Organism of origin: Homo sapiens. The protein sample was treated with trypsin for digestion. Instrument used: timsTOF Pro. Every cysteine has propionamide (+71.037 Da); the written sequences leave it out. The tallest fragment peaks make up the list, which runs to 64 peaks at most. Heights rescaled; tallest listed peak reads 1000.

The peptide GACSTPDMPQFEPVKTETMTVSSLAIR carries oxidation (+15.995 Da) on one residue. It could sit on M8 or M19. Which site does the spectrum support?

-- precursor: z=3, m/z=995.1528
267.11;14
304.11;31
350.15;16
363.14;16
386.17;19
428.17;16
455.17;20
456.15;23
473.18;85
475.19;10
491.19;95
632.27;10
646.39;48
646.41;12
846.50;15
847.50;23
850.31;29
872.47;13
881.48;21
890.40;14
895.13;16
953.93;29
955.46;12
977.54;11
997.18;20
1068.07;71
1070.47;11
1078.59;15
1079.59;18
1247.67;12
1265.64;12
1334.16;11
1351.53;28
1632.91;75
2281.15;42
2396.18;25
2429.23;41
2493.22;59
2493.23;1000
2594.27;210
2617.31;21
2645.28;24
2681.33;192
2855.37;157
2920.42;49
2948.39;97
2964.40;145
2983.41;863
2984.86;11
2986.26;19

Looking at b8 at 850.31, b12 at 1351.53 and y15 at 1632.91, the match is with M8, not with M19. The modification is assigned to M8: GACSTPDM(+15.99)PQFEPVKTETMTVSSLAIR.

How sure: almost certain
Fragment matches:
ion	m/z
y6	646.39
y8	846.50
y9	977.54
y10	1078.59
y15	1632.91
y16++	881.48
y20	2281.15
y21	2396.18
y22	2493.23
y23	2594.27
y24	2681.33
y25	2855.37
b5	491.19
b8	850.31
b12	1351.53
y16-H2O++	872.47
y22-CH4SO	2429.23
y24-CH4SO	2617.31
b5-H2O	473.18
p	2983.41
CST internal	363.14
y10 iso1	1079.59